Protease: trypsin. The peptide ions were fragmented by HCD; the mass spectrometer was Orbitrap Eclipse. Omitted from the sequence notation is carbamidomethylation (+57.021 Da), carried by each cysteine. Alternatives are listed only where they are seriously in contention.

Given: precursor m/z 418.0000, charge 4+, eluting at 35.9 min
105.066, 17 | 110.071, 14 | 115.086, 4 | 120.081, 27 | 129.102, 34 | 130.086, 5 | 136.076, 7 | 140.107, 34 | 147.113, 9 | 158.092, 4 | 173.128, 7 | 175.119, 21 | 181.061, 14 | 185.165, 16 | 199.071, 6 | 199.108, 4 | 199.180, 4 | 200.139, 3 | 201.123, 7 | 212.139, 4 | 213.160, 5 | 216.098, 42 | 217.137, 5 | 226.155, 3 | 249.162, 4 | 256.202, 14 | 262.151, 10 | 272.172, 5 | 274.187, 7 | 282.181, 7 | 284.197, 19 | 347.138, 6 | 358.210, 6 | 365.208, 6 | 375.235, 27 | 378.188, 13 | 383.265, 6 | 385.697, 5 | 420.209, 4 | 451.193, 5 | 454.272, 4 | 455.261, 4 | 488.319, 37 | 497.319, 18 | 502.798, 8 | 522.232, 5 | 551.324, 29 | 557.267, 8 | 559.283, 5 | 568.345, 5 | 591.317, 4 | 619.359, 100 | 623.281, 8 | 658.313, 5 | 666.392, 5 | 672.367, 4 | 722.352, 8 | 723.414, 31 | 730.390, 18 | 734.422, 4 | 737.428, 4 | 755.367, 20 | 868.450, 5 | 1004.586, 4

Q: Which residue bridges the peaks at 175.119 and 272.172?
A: The match is proline (P): gap 97.053, residue mass 97.053.

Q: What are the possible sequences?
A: LSAKPAPPK(prop)PEPKPR (confidence 0.90)

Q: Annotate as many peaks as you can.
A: y1 175.119, y2 272.172, y4 497.319, y6 723.414, y7^2 454.272, y8 1004.586, y8^2 502.798, y9^2 551.324, b2 201.123, b6 568.345, y1-NH3 158.092, a2 173.128

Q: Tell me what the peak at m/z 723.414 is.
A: The peak at m/z 723.414 is y6: the last 6 residues (PEPKPR), charge 1+.